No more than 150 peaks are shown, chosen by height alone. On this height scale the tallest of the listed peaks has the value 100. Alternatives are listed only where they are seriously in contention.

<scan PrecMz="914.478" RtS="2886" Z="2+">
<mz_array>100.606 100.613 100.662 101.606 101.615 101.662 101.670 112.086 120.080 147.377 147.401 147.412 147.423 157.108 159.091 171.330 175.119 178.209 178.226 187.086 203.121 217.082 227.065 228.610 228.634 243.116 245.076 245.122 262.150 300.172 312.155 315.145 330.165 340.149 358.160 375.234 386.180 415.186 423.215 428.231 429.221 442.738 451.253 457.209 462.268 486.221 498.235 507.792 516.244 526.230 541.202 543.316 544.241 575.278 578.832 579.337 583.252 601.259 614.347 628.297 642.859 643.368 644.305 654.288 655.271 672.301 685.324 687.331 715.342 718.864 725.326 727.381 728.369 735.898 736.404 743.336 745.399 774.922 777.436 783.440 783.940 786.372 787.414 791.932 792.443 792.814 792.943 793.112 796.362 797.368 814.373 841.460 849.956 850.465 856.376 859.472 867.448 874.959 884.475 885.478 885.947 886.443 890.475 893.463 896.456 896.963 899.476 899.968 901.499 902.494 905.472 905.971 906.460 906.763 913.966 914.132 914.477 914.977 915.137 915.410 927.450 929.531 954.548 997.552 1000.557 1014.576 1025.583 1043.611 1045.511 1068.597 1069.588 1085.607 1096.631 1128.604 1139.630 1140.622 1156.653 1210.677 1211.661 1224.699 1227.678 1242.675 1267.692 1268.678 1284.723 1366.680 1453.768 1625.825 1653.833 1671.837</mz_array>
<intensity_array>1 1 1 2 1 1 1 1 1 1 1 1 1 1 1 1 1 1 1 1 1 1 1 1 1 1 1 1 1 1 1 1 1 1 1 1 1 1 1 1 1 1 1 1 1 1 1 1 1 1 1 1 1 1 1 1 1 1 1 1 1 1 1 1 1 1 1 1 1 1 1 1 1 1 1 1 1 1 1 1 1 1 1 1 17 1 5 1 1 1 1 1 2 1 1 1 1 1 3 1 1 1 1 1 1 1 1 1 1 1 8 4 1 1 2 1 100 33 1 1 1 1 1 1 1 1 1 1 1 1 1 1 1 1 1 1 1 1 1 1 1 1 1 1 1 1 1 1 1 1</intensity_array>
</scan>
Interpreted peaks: 175.119 [y1 +R]; 262.150 [y2 +S]; 375.234 [y3 +L]; 462.268 [y4 +S]; 901.499 [y7 +PWR]; 1014.576 [y8 +L]; 507.792 [y8^2]; 1085.607 [y9 +A]; 543.316 [y9^2]; 1156.653 [y10 +A]; 578.832 [y10^2]; 1227.678 [y11 +A]; 614.347 [y11^2]; 1284.723 [y12 +G]; 642.859 [y12^2]; 735.898 [y13^2 +W]; 792.443 [y14^2 +L]; 849.956 [y15^2 +D]; 245.076 [b2 +ED]; 358.160 [b3 +L]; 544.241 [b4 +W]; 601.259 [b5 +G]; 672.301 [b6 +A]; 743.336 [b7 +A]; 814.373 [b8 +A]; 927.450 [b9 +L]; 1366.680 [b12 +PWR]; 1653.833 [b15 +SLS]; 157.108 [y1-18]; 245.122 [y2-17]; 787.414 [y6-17]; 884.475 [y7-17]; 997.552 [y8-17]; 1068.597 [y9-17]; 1139.630 [y10-17]; 1210.677 [y11-17]; 1267.692 [y12-17]; 783.440 [y14-18^2]; 227.065 [b2-18]; 340.149 [b3-18]; 526.230 [b4-18]; 583.252 [b5-18]; 654.288 [b6-18]; 725.326 [b7-18]; 796.362 [b8-18]; 217.082 [a2]; 330.165 [a3]; 516.244 [a4]; 644.305 [a6]; 715.342 [a7]; 786.372 [a8]; 1625.825 [a15]; 905.472 [p-18^2]; 914.477 [p^2]; 300.172 [LW internal]; 315.145 [WGA internal]; 386.180 [WGAA internal]; 428.231 [LWGA internal]; 727.381 [PWRSLS internal]; 112.086 [immonium R-17]; 159.091 [immonium W]; 579.337 [y10^2 13C]; 643.368 [y12^2 13C]; 736.404 [y13^2 13C]; 783.940 [y14-18^2 13C]; 792.943 [y14^2 13C]; 797.368 [b8-18 13C]; 850.465 [y15^2 13C]; 885.478 [y7-17 13C]; 902.494 [y7 13C]; 905.971 [p-18^2 13C]; 906.460 [p-18^2 13C2]; 914.977 [p^2 13C]; 1069.588 [y9-17 13C]; 1140.622 [y10-17 13C]; 1211.661 [y11-17 13C]; 1268.678 [y12-17 13C]
Peptide matches:
1. EDLWGAAALPWRSLSR (firm, 99%)
Molecular formula: C83H126N24O23; Calculated monoisotopic mass: 1826.9428 Da; Matched intensity: 93%; Residues the ladder does not order: P10-R12

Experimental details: Sample conditions: run type: standard; material: synthetic tryptic peptide pool. The fragmentation method was HCD, and the measurements were made on Orbitrap Fusion ETD. The peptides are synthetic standards.